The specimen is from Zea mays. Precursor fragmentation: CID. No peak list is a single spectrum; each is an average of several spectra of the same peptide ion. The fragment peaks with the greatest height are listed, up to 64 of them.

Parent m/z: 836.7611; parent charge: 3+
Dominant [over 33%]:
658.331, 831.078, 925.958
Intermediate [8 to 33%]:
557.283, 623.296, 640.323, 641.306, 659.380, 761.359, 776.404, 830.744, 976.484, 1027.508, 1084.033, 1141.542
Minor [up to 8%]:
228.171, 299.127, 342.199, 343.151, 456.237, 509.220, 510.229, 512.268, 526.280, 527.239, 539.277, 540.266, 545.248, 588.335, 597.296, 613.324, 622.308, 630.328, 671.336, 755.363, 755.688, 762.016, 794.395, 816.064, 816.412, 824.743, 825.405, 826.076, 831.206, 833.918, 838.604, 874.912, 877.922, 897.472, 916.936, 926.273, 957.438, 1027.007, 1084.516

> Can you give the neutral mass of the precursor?
Neutral mass: 2507.261 Da; formula: (m/z − 1.00728) × 3.

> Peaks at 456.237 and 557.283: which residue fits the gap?
Gap: 101.046 | Match: threonine (T) | Residue mass: 101.048

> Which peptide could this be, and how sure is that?
1. LLDNTTPSDPLTNTQHTAVNTVR (confidence 99%)

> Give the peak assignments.
588.34 y5, 659.38 y6, 897.47 y8, 671.34 y12^2+, 776.40 y14^2+, 833.92 y15^2+, 925.96 y17^2+, 976.48 y18^2+, 1027.01 y19^2+, 1084.03 y20^2+, 1141.54 y21^2+, 761.36 y21^3+, 342.20 b3, 456.24 b4, 557.28 b5, 658.33 b6, 957.44 b9, 874.91 b16^2+, 539.28 b5-H2O, 540.27 b5-NH3, 640.32 b6-H2O, 641.31 b6-NH3, 916.94 b17-NH3^2+, 630.33 a6, 830.74 precursor-H2O^3+, 831.08 precursor-NH3^3+, 343.15 int(LDN), 1027.51 y19^2+ isotope, 1084.52 y20^2+ isotope